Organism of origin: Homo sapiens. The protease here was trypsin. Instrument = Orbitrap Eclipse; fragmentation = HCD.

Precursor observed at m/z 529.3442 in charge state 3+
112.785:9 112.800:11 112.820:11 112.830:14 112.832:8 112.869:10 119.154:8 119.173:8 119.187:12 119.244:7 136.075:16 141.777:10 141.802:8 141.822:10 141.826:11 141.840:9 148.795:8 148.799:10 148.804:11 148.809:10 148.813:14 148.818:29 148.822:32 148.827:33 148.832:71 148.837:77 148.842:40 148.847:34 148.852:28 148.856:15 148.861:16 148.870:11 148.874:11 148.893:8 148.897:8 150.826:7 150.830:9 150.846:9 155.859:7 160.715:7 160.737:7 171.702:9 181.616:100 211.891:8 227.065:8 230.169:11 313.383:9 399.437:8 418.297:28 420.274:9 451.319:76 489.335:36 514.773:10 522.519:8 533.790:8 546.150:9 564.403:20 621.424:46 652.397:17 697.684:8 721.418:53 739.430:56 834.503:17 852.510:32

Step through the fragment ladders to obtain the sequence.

Converting the precursor at m/z 529.3442 (3+) to neutral mass gives 1585.011 Da.

y series from the C-terminal end, starting value H2O + H+ (19.018):
y1 451.319: +432.301 = K(+304.21)
y2 564.403: +113.084 = L/I
y3 621.424: +57.021 = G
Step from the last y ion to MH+: 964.59 = a gap of unknown composition

b series from the N-terminal end, starting value H+ (1.007):
b1 418.297: +417.290 = L/I with the terminal +304.21
b2 489.335: +71.038 = A
b3 652.397: +163.062 = Y
b4 739.430: +87.033 = S
b5 852.510: +113.080 = L/I

b 852.510 plus y 621.424 differs from the neutral mass plus two protons by 113.09 = L/I

The peptide matched here is (tmtpro)-IAYSLLGLK(tmtpro); its mass is calculated as 1585.010 Da. These steps cannot tell L from I.

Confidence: high
Peak annotations:
imm(Y)	136.075
b1	418.297
y1	451.319
b2	489.335
y2	564.403
y3	621.424
b3	652.397
b4-18	721.418
b4	739.430
b5-18	834.503
b5	852.510